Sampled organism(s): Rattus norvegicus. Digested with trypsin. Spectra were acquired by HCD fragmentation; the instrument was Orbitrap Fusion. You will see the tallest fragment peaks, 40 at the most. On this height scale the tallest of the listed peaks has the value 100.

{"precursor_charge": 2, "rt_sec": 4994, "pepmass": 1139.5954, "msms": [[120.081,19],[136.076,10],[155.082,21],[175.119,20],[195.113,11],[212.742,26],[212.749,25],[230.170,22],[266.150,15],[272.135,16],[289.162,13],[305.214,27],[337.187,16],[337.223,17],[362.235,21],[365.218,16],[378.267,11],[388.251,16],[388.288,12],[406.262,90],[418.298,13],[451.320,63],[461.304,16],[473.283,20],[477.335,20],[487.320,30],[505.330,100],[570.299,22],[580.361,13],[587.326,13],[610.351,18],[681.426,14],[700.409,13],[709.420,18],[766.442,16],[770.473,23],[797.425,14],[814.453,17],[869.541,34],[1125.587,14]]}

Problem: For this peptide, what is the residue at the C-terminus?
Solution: Lysine, symbol K.

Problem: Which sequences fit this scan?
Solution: [+304.2071]-TFGVIESDPFDWEK[+304.2071] [secure]

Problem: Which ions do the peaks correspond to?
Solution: 451.320 = y1+, 580.361 = y2+, 766.442 = y3+, 1125.587 = y6+, 406.262 = b1+, 610.351 = b3+, 709.420 = b4+, 378.267 = a1+, 681.426 = a4+, 120.081 = imm(F), 305.214 = tag ion

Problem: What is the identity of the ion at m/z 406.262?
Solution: The peak at m/z 406.262 is assigned to b1+, which represents the first residue (T), charge 1+.

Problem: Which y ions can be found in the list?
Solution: y1, y2, y3 and y6.